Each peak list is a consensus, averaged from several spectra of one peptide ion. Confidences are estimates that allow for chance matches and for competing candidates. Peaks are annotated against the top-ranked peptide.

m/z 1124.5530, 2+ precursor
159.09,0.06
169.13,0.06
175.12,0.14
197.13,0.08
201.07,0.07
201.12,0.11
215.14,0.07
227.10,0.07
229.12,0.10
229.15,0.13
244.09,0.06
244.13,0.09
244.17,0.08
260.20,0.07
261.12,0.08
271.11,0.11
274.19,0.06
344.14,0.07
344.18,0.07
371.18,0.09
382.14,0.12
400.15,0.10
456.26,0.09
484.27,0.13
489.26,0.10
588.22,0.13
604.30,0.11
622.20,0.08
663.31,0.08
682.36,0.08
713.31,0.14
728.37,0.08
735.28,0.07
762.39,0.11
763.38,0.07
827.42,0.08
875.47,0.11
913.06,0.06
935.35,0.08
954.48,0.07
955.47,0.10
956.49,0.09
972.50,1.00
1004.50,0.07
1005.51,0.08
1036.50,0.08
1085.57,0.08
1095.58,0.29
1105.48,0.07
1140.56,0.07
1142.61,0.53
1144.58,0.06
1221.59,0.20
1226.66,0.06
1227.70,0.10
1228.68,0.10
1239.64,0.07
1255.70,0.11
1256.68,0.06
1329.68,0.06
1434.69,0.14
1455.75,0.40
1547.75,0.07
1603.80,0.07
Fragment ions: 260.20 y2 +IK; 489.26 y4 +ND; 604.30 y5 +D; 875.47 y8 +GTI; 972.50 y9 +P; 1085.57 y10 +L; 1142.61 y11 +G; 1255.70 y12 +I; 1455.75 y14 +PC; 728.37 y14++; 954.48 y9-H2O; 955.47 y9-NH3; 244.17 a2; 371.18 internal PCIG; 484.27 internal PCIGL; 956.49 y9-NH3 isotope
Peptide call: LT[Carbamidomethyl]EM[Carbamidomethyl]GFPCIGLPGTIDNDIK 0.35; alternatively [Carbamidomethyl]-LT[Carbamidomethyl]EMGFPCIGLPGTIDNDIK 0.35; alternatively LT[Carbamidomethyl]E[Carbamidomethyl]MGFPCIGLPGTIDNDIK 0.15
The peaks do not settle the modification site.
Protein's organism: Escherichia coli

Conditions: The sample was obtained from Escherichia coli. Fragmented using HCD.